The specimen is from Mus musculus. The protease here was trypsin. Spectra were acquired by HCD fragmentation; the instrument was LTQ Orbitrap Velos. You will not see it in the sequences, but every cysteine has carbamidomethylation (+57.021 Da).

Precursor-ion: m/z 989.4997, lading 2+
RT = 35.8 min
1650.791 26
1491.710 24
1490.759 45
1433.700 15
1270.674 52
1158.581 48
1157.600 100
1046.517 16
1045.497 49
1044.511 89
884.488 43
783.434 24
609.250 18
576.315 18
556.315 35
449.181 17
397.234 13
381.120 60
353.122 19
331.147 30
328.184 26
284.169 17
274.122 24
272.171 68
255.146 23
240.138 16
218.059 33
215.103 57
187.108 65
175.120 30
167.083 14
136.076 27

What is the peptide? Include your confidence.
DVLCGYLLCTNIGNIPR (very strong, 99%)

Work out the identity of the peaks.
ion	m/z
imm. Y	136.076
y1	175.120
a2	187.108
b2	215.103
internal CG	218.059
y2-NH3	255.146
y2	272.171
b3	328.184
internal CGY	381.120
y5	556.315
y7	783.434
y8	884.488
y9	1044.511
y10	1157.600
y11	1270.674
y13	1490.759
y14	1650.791